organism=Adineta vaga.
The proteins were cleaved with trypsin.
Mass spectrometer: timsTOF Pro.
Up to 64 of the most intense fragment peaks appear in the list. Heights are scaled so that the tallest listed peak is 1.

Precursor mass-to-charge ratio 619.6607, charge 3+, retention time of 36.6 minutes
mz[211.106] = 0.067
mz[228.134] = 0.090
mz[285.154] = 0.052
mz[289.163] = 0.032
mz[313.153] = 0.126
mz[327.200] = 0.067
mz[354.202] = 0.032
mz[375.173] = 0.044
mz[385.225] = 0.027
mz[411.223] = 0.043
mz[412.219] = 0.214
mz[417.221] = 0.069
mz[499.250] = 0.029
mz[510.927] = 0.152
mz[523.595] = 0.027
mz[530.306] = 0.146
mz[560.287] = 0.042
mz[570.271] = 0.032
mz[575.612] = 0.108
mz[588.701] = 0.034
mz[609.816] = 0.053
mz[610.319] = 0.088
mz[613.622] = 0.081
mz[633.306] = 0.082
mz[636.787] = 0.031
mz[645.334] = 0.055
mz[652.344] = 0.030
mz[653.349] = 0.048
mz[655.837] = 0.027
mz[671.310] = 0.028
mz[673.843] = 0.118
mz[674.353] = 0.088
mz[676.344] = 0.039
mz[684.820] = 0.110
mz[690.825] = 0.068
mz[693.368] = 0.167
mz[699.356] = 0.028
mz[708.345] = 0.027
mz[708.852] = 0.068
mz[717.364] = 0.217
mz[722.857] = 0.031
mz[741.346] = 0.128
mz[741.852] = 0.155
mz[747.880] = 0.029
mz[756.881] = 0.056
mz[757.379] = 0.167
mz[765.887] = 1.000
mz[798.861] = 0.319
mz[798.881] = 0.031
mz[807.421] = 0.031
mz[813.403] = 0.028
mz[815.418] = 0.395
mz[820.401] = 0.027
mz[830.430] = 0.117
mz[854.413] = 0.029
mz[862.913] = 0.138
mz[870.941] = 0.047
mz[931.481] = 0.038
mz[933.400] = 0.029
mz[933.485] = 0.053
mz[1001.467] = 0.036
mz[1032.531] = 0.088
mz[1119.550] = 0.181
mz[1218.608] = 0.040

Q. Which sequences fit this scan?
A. VQVPSGAISTTHYVQNR
Probability: 98%
Lower-ranked matches: n/a

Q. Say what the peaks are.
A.
  211.106 b2-NH3
  228.134 b2
  289.163 y2
  313.153 int(PSGA)
  327.200 b3
  412.219 int(QVPS)
  417.221 y3
  510.927 y14(3+)
  609.816 y10(2+)
  645.334 y11(2+)
  673.843 y12(2+)
  708.852 y13-NH3(2+)
  717.364 y13(2+)
  756.881 y14-H2O(2+)
  757.379 y14-NH3(2+)
  765.887 y14(2+)
  815.418 y15(2+)
  870.941 y16-NH3(2+)
  1218.608 y10